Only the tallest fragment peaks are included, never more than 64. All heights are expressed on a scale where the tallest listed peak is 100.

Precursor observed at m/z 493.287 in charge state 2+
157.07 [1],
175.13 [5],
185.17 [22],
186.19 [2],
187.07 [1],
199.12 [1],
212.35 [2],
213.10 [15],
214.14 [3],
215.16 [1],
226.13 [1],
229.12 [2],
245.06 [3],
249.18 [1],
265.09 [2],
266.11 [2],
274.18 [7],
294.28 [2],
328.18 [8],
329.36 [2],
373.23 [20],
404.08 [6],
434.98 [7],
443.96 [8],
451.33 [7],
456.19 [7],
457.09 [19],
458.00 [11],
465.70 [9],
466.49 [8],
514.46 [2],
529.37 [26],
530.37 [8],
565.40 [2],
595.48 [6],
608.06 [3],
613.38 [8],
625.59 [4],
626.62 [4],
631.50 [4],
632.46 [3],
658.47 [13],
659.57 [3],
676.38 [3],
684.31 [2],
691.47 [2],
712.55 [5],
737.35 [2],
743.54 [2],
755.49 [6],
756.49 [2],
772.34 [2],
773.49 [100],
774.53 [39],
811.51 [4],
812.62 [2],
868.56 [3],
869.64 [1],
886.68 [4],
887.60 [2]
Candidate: VLDEGVVVR
Confidence: 99%
Other candidates: nothing close
Formula: C43H76N12O14
Cleavages seen: 7 of 8
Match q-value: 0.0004
Precursor neutral mass: 984.559 Da
Assigned peaks: 773.49 (y(7)); 774.53 (y(7) isotope); 529.37 (y(5)); 185.17 (a(2)); 373.23 (y(3)); 213.10 (b(2)); 658.47 (y(6)); 530.37 (y(5) isotope); 443.96 (y(8) 2+); 613.38 (b(6)); 328.18 (b(3)); 274.18 (y(2)); 755.49 (y(7)-H2O); 712.55 (b(7)); 175.13 (y(1)); 811.51 (b(8)); 659.57 (y(6) isotope); 868.56 (y(8)-H2O); 812.62 (b(8) isotope); 869.64 (y(8)-H2O isotope)

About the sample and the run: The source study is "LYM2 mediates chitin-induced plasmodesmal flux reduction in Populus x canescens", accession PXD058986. Source species: Populus tremula x Populus alba. The study asks whether poplar LYM2 paralogs and PcLYM2-2 splice variants are made as proteins and bind chitin. Leaf protein extracts of soil-grown grey poplar were enriched on chitin magnetic beads, and the pull-downs were separated by SDS-PAGE, digested in-gel and analysed by LC-MS/MS; there is no control group. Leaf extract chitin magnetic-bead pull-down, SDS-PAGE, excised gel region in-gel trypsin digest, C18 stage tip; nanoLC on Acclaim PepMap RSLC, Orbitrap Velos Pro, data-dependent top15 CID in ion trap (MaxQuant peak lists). Experimental condition: strain: INRA 717-1B4; material: leaf; extract: chitin bead affinity pull-down, SDS-PAGE gel slice in-gel tryptic digest. Enzyme used for proteolysis: trypsin. The instrument was LTQ Orbitrap Velos. Expect fragment mass errors of up to 0.5 m/z.